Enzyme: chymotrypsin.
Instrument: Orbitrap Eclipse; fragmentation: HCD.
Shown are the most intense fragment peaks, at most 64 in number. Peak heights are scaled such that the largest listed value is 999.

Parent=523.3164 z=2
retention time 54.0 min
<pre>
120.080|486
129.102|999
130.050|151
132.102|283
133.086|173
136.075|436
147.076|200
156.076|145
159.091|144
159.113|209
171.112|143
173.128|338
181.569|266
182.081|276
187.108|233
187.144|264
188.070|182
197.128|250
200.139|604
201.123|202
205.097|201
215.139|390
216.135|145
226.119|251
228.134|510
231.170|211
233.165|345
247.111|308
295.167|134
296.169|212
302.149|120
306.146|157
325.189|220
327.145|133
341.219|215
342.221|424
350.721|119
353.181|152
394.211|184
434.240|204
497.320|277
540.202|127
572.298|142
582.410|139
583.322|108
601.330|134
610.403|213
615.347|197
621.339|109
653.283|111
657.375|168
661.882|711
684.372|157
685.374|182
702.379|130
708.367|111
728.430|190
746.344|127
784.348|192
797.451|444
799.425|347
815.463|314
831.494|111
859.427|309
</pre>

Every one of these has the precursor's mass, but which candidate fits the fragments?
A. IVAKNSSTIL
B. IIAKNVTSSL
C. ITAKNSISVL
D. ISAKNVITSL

ITAKNSISVL, listed as C. For the b and y ions, the match counts are 1 for A, 1 for B, 7 for C and 2 for D.

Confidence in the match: 98%
Explained peaks:
132.102: y1
187.144: a2
197.128: b2-H2O
215.139: b2
231.170: y2
615.347: b6
728.430: b7
797.451: b8-H2O
815.463: b8
831.494: y8